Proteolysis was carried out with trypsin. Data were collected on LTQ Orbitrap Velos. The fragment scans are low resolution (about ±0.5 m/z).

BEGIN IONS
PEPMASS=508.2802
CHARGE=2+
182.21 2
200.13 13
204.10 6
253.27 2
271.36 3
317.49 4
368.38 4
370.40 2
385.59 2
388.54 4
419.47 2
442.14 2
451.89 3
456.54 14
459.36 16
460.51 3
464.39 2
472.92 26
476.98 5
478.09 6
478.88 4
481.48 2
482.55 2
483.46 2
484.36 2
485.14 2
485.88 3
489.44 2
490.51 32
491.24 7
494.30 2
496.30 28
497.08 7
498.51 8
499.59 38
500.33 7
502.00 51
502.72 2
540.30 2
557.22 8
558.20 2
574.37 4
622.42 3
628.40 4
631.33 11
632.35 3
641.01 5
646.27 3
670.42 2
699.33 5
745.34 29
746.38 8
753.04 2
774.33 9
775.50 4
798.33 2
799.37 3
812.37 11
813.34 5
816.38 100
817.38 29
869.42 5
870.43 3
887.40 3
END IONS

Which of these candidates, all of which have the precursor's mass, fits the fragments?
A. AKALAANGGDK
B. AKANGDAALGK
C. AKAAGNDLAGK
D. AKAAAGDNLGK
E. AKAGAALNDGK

Choice B, AKANGDAALGK. b and y ions matched: 8 for A, 18 for B, 10 for C, 10 for D and 8 for E.

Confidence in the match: 99%
Ions assigned: 204.10 is y2+; 459.36 is y5+; 574.37 is y6+; 631.33 is y7+; 745.34 is y8+; 816.38 is y9+; 472.92 is y10++; 200.13 is b2+; 442.14 is b5+; 628.40 is b7+; 699.33 is b8+; 812.37 is b9+; 869.42 is b10+; 798.33 is y9-H2O+; 799.37 is y9-NH3+; 499.59 is precursor-H2O++; 460.51 is y5+ 13C; 632.35 is y7+ 13C; 746.38 is y8+ 13C; 813.34 is b9+ 13C; 817.38 is y9+ 13C; 870.43 is b10+ 13C